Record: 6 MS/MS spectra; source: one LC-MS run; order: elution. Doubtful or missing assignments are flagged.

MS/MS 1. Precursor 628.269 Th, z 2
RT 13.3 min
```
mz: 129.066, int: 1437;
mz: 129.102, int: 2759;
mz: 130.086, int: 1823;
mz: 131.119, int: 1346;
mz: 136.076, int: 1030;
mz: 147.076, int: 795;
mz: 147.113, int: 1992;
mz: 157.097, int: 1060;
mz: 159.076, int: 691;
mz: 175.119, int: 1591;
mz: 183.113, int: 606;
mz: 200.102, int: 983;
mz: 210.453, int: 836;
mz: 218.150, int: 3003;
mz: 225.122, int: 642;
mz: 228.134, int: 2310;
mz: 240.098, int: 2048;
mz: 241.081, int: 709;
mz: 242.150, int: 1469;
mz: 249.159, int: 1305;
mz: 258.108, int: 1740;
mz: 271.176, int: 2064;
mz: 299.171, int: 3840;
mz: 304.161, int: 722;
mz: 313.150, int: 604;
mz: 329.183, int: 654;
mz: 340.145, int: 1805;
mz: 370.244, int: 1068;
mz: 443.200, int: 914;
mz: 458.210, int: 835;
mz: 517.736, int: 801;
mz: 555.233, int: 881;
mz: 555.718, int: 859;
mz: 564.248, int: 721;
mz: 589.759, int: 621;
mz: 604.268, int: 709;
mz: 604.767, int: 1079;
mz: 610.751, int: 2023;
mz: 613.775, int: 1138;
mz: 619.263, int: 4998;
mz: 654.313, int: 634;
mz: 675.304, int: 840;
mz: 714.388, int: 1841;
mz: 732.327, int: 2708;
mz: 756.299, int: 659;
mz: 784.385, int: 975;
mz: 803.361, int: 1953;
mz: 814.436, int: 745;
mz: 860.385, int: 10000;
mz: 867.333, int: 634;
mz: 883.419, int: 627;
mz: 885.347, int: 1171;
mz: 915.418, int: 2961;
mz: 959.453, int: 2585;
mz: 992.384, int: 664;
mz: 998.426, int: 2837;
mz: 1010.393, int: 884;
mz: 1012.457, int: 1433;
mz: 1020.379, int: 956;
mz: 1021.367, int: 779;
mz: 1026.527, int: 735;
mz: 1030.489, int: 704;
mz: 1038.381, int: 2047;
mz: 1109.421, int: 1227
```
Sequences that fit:
- EQLEEEEEAK, carrying a sodium ion in place of a proton (+21.982 Da) at an undetermined site (prob. 90%)
Protein match: Myosin-9 (MYH9, P35579) | Measured neutral mass: 1254.523 Da
What each peak is: {"129.102": "y1-H2O", "130.086": "y1-NH3", "147.113": "y1", "218.150": "y2", "240.098": "b2-H2O", "241.081": "b2-NH3", "258.108": "b2", "329.183": "y3-H2O", "555.233": "y9-NH3²⁺", "619.263": "precursor-H2O²⁺", "756.299": "y6", "867.333": "y7-H2O", "885.347": "y7", "998.426": "y8", "1010.393": "a8", "1020.379": "b8-H2O", "1021.367": "b8-NH3", "1038.381": "b8", "1109.421": "b9"}

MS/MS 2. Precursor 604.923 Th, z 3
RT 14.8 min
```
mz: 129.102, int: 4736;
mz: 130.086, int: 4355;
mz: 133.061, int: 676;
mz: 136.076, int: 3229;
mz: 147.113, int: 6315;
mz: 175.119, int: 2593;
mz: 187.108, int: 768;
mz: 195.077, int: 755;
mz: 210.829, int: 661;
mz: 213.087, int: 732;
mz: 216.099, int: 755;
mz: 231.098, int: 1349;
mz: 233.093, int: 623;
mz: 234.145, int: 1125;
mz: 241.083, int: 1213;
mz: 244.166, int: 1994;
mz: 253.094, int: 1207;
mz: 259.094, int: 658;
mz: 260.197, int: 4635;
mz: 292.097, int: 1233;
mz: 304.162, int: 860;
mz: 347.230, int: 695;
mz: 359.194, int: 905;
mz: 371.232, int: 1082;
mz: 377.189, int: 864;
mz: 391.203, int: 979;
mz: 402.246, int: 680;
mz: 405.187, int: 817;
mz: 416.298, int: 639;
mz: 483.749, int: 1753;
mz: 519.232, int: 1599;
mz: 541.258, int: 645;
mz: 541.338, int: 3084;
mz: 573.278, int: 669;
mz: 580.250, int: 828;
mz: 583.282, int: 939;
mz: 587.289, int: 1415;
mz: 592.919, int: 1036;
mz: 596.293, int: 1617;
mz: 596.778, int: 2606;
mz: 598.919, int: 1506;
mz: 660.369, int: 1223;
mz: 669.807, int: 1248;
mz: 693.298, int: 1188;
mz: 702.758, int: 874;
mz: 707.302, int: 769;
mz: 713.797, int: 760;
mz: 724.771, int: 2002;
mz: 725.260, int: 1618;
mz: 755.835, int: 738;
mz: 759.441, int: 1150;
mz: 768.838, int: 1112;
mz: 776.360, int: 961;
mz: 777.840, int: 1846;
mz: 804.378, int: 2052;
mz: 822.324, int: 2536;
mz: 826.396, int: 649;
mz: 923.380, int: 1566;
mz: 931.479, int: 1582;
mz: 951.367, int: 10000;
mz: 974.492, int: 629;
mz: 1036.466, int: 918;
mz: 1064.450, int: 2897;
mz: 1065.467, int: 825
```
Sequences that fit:
- EESESTAVGQAHSDISK + a calcium ion in place of two protons (+37.947 Da) (site open) (prob. 40%)
Measured neutral mass: 1811.747 Da
What each peak is: {"129.102": "y1-H2O", "130.086": "y1-NH3", "147.113": "y1", "231.098": "a2", "234.145": "y2", "241.083": "b2-H2O", "259.094": "b2", "347.230": "y3", "359.194": "internal STAV", "598.919": "precursor-H2O³⁺", "669.807": "y13²⁺", "724.771": "b14-H2O²⁺", "725.260": "b14-NH3²⁺", "768.838": "y15-H2O²⁺", "777.840": "y15²⁺", "923.380": "y8"}

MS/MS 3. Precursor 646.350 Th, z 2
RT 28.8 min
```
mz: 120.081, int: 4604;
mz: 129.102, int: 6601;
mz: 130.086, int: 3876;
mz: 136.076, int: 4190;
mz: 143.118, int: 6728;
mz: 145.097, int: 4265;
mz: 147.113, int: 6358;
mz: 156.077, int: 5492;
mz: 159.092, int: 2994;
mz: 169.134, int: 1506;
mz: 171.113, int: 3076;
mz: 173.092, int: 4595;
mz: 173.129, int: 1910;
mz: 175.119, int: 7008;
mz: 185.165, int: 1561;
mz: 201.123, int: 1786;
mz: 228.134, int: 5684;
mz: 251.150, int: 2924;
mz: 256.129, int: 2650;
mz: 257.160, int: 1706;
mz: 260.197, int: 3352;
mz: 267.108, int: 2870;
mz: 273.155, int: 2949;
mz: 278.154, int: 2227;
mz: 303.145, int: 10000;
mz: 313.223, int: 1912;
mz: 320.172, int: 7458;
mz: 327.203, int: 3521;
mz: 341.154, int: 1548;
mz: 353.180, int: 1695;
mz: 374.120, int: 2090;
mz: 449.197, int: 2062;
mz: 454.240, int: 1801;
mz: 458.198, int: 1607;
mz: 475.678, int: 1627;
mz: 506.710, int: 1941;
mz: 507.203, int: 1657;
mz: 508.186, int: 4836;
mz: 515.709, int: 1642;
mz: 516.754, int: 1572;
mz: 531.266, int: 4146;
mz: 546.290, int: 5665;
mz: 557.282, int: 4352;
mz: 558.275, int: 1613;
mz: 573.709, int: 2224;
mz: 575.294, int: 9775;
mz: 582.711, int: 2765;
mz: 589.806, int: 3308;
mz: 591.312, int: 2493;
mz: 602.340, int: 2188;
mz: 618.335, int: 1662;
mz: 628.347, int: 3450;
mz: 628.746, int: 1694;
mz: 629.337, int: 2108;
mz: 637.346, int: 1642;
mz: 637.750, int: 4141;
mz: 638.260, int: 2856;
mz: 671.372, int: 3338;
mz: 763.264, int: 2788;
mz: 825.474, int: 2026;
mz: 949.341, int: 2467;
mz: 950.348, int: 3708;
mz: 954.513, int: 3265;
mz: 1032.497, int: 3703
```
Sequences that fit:
- LSHETVTIELK plus a sodium ion in place of a proton (+21.982 Da), site not determined (prob. 90%)
Protein match: Small nuclear ribonucleoprotein Sm D1 (SNRPD1, P62314) | Measured neutral mass: 1290.685 Da
What each peak is: {"129.102": "y1-H2O", "130.086": "y1-NH3", "147.113": "y1", "173.129": "a2", "201.123": "b2", "260.197": "y2", "320.172": "b3-H2O", "516.754": "b9²⁺", "546.290": "y9²⁺", "589.806": "y10²⁺", "637.346": "precursor-H2O²⁺", "825.474": "y7", "954.513": "y8", "1032.497": "b9"}

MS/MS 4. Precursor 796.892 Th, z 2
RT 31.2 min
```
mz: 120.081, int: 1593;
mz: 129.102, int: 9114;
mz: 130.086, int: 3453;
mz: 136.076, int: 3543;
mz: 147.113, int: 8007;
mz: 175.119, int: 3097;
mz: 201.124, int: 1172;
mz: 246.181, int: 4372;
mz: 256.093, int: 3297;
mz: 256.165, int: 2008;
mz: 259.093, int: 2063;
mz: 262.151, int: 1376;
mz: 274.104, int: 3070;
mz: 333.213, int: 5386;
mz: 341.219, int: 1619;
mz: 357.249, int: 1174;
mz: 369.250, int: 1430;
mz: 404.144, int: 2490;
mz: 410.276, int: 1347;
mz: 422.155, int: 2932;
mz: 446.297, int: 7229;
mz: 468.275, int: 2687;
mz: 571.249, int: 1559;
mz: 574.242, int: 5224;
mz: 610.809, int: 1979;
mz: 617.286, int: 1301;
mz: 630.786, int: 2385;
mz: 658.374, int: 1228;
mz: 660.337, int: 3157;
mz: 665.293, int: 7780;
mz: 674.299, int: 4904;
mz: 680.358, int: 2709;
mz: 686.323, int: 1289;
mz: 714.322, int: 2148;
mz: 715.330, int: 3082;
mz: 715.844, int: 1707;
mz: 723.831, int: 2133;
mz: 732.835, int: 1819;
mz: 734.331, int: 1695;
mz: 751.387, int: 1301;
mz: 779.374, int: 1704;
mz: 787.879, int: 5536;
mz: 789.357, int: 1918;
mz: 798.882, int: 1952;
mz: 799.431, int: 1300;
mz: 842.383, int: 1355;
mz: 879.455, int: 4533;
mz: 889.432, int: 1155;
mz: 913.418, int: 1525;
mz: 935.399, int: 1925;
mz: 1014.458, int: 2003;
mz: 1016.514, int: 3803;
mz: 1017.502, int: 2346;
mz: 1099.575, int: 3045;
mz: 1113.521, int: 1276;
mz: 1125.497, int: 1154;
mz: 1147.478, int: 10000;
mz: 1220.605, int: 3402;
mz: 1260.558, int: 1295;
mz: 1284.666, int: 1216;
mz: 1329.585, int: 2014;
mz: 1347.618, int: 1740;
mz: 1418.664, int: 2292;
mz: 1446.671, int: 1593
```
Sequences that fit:
- GSEVGFHGAAPDISVK and a sodium ion in place of a proton (+21.982 Da), position not fixed by the fragments (prob. 90%)
Protein match: Neuroblast differentiation-associated protein AHNAK (AHNAK, Q09666) | Measured neutral mass: 1591.769 Da
What each peak is: {"120.081": "immonium F", "129.102": "y1-H2O", "130.086": "y1-NH3", "147.113": "y1", "201.124": "internal IS", "246.181": "y2", "256.093": "b3-H2O", "274.104": "b3", "333.213": "y3", "446.297": "y4", "574.242": "b12²⁺", "610.809": "y12²⁺", "630.786": "b13²⁺", "660.337": "y13²⁺", "665.293": "b14-H2O²⁺", "674.299": "b14²⁺", "680.358": "y6", "686.323": "a7", "714.322": "b7", "723.831": "b15²⁺", "787.879": "precursor-H2O²⁺", "842.383": "b9", "879.455": "y9", "913.418": "b10", "1016.514": "y10", "1147.478": "b12", "1220.605": "y12", "1260.558": "b13", "1329.585": "b14-H2O", "1418.664": "a15", "1446.671": "b15"}

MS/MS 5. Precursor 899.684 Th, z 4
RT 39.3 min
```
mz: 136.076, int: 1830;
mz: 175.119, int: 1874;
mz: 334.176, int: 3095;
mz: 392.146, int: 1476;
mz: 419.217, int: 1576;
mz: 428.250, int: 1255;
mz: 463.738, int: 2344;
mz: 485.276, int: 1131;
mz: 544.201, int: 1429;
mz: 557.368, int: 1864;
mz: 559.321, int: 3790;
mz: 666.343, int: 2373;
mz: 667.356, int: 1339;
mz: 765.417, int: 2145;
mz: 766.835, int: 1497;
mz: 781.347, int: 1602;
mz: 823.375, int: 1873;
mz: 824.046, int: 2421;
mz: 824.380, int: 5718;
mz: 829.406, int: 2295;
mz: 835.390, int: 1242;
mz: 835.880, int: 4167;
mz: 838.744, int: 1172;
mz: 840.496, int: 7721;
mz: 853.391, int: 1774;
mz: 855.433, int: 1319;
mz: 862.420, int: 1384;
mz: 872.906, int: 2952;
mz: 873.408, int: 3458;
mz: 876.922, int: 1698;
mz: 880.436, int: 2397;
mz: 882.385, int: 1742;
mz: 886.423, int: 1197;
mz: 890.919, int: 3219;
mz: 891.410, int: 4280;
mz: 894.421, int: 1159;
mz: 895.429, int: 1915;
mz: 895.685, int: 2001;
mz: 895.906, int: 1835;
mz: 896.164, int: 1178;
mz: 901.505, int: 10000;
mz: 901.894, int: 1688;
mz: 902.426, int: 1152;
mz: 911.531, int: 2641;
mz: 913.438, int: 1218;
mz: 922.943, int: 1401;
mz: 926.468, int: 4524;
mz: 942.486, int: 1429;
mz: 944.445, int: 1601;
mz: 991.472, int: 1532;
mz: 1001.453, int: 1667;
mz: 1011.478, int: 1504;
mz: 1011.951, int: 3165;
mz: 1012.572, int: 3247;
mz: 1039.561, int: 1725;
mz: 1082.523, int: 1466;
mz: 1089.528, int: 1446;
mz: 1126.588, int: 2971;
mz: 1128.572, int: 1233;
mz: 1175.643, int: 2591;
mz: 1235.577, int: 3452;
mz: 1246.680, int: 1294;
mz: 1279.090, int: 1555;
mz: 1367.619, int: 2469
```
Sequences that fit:
- TERPVNSAALSPNYDHVVLGGGQEAMDVTTTSTR and a sodium ion in place of a proton (+21.982 Da), position not fixed by the fragments (prob. 40%)
Measured neutral mass: 3594.707 Da
What each peak is: {"136.076": "immonium Y", "175.119": "y1", "419.217": "b8-H2O²⁺", "463.738": "b9²⁺", "666.343": "y6", "765.417": "y7", "766.835": "y15²⁺", "823.375": "y16²⁺", "824.046": "y23³⁺", "824.380": "y23³⁺ 13C", "838.744": "b24³⁺", "855.433": "b8", "862.420": "b25³⁺", "872.906": "y17²⁺", "873.408": "y17²⁺ 13C", "876.922": "b16²⁺", "880.436": "y8", "895.429": "precursor-NH3⁴⁺", "895.685": "precursor-NH3⁴⁺ 13C", "913.438": "y18-H2O²⁺", "926.468": "b9", "944.445": "b27³⁺", "1011.478": "y9", "1039.561": "b10", "1082.523": "y10", "1126.588": "b11", "1235.577": "y23²⁺", "1279.090": "y24²⁺"}

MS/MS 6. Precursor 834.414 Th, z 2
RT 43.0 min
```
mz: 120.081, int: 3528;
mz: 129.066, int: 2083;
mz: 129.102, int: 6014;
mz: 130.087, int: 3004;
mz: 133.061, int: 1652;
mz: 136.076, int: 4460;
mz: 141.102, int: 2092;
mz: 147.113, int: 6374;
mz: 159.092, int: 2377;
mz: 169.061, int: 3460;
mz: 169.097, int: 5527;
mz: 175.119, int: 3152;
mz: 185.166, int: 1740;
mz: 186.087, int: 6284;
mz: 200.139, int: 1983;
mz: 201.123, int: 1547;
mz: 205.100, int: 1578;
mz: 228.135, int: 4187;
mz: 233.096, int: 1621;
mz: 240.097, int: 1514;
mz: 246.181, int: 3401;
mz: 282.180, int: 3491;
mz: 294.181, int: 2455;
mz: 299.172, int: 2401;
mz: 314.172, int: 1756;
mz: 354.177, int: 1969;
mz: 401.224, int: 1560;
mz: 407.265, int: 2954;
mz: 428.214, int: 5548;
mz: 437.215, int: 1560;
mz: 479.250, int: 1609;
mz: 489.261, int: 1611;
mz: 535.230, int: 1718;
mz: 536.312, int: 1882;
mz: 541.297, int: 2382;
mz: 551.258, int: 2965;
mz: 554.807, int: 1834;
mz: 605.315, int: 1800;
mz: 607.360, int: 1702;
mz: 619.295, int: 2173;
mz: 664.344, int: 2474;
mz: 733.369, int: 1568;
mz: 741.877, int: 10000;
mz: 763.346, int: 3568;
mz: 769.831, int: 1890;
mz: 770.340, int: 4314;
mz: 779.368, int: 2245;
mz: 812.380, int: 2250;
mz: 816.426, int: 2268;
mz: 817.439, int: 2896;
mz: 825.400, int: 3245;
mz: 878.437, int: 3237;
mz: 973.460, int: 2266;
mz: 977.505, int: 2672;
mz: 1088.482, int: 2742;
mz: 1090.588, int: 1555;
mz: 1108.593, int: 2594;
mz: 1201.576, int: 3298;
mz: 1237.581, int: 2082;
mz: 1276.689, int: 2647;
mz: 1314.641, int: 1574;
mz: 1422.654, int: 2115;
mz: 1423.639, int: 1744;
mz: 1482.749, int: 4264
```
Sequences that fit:
- GQPAIIDGELYNEVK with a sodium ion in place of a proton (+21.982 Da) (unlocalised) (prob. 90%)
Protein match: Nuclear migration protein nudC (NUDC, Q9Y266) | Measured neutral mass: 1666.813 Da
What each peak is: {"129.102": "y1-H2O", "130.087": "y1-NH3", "136.076": "immonium Y", "147.113": "y1", "169.061": "b2-NH3", "186.087": "b2", "246.181": "y2", "282.180": "internal PAI", "354.177": "b4", "733.369": "y13-NH3²⁺", "741.877": "y13²⁺", "1088.482": "y9", "1201.576": "y10", "1422.654": "b13", "1482.749": "y13"}

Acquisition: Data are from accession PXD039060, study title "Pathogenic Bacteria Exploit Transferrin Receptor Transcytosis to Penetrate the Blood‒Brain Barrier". Organism of origin: Homo sapiens. Conditions of this sample: strain: HBMEC (human brain microvascular endothelial cells). The sample was digested using trypsin. Precursors were fragmented using HCD; instrument: Q Exactive HF.